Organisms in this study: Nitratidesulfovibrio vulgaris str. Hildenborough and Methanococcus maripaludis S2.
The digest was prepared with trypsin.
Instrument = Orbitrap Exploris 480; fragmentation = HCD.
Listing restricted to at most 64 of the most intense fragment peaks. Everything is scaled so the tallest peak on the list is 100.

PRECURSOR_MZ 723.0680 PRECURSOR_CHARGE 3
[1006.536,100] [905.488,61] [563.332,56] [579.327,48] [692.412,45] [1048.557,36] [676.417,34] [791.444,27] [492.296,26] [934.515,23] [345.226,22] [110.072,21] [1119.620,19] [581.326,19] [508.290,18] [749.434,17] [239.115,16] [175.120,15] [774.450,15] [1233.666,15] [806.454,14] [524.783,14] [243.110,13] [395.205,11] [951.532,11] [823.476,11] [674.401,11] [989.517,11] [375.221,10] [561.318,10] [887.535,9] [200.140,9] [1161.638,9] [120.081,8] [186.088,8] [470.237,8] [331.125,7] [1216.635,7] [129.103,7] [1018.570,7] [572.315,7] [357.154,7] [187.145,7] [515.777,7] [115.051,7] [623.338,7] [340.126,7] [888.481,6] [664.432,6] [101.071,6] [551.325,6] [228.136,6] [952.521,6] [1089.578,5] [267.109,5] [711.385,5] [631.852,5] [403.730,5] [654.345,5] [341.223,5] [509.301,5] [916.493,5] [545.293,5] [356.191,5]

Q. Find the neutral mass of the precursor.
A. That works out to 2166.182 Da: (m/z − 1.00728) × 3.

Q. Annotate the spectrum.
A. [(175.12, "y1 +R"), (345.23, "y3 +GL"), (492.30, "y4 +F"), (563.33, "y5 +A"), (676.42, "y6 +I"), (791.44, "y7 +D"), (905.49, "y8 +N"), (1006.54, "y9 +T"), (1119.62, "y10 +L"), (1233.67, "y11 +N"), (239.12, "b2 +HT"), (395.21, "b4 +GV"), (508.29, "b5 +L"), (579.33, "b6 +A"), (692.41, "b7 +L"), (749.43, "b8 +G"), (375.22, "b8^2+"), (806.45, "b9 +G"), (403.73, "b9^2+"), (934.52, "b10 +Q"), (1048.56, "b11 +N"), (524.78, "b11^2+"), (1161.64, "b12 +L"), (581.33, "b12^2+"), (631.85, "b13^2+ +T"), (989.52, "y9-NH3"), (1216.64, "y11-NH3"), (561.32, "b6-H2O"), (674.40, "b7-H2O"), (515.78, "b11-H2O^2+"), (572.32, "b12-H2O^2+"), (623.34, "b13-NH3^2+"), (115.05, "int. GG"), (186.09, "int. GQ"), (200.14, "int. NL-CO"), (228.14, "int. NL"), (243.11, "int. QN"), (331.13, "int. TND"), (356.19, "int. QNL"), (357.15, "int. GGQN"), (101.07, "Q immonium"), (110.07, "H immonium"), (120.08, "F immonium")]

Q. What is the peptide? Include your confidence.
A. HTGVLALGGQNLTNDIAFGLR [high]

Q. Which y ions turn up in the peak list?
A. y1, y3, y4, y5, y6, y7, y8, y9, y10 and y11.